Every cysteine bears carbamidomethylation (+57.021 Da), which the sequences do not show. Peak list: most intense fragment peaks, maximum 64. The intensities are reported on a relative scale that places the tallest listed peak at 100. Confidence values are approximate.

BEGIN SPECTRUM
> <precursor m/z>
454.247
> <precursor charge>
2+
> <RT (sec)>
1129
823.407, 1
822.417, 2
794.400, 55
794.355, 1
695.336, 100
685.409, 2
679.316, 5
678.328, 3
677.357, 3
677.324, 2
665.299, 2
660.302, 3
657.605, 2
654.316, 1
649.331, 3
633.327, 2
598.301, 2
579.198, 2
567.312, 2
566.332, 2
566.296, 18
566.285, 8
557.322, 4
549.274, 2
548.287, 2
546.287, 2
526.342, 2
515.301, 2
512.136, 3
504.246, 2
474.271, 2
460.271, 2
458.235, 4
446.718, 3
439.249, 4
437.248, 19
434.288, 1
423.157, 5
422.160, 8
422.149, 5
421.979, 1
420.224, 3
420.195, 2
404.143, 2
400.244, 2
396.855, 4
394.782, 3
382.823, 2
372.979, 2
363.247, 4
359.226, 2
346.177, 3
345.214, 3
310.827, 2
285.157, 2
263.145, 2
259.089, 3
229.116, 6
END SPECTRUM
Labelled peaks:
y3 437.248
y4 566.296
y5 695.336
y6 794.400
y3-NH3 420.224
y4-H2O 548.287
y4-NH3 549.274
y5-H2O 677.324
Best match: IVEEYVR
Reliability: 99%
Next best: none found
Modified residues: none | Formula: C41H66N10O13 | Calculated mass: 906.4811 Da | Matched intensity: 60% | Bond coverage: 4 of 6 | Species: Brucella abortus

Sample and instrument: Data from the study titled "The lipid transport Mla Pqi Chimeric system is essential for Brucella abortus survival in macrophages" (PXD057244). The sample derives from Brucella abortus. Enzymatic digestion was performed using trypsin. Instrument | timsTOF Pro.